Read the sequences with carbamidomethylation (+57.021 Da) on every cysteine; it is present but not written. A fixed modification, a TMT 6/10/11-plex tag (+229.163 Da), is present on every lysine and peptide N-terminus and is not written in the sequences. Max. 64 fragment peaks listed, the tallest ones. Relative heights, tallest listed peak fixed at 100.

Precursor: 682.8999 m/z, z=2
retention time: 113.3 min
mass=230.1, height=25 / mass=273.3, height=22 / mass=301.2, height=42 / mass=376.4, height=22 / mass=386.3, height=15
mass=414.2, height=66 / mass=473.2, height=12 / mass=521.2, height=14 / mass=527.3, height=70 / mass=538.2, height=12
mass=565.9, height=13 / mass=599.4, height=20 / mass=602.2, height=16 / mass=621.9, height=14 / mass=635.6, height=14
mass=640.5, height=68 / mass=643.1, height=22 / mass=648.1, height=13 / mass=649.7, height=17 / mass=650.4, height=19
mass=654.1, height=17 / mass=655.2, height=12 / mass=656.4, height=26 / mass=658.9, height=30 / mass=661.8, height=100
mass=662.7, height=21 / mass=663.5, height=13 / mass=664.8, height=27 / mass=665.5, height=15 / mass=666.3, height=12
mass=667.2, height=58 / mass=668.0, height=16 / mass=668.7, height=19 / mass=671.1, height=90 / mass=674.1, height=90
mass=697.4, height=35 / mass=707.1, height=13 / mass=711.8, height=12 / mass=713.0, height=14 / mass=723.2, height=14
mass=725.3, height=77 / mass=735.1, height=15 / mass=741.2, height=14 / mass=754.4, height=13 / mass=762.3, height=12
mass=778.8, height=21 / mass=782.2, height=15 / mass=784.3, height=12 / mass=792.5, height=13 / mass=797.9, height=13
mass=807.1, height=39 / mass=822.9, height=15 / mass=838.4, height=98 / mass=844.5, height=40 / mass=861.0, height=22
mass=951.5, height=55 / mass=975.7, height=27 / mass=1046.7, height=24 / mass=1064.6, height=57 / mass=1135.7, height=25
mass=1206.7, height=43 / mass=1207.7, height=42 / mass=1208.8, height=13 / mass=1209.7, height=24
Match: ALILGFMAGSR (near certain, 99%)
Chemical formula: C59[13C]4H106N15[15N]O15S; Precursor error: +0.3 ppm; Intensity explained: 43%; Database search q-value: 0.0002; Protein: Negative elongation factor A (NELFA, Q9H3P2); Species: Homo sapiens; Precursor neutral mass: 1363.785 Da
Peaks accounted for: [(273.3, "a1"), (301.2, "b1"), (386.3, "a2"), (414.2, "b2"), (521.2, "y5"), (527.3, "b3"), (640.5, "b4"), (674.1, "parent-18^2+"), (697.4, "b5"), (725.3, "y7"), (838.4, "y8"), (844.5, "b6"), (951.5, "y9"), (975.7, "b7"), (1046.7, "b8"), (1064.6, "y10")]

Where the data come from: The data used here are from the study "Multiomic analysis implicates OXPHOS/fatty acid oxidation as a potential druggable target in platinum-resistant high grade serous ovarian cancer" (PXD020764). Taxon: Homo sapiens. enzyme=trypsin. Fragment spectra were generated by CID and measured on Orbitrap Fusion. Fragments were measured at unit resolution, so match them within 0.5 m/z.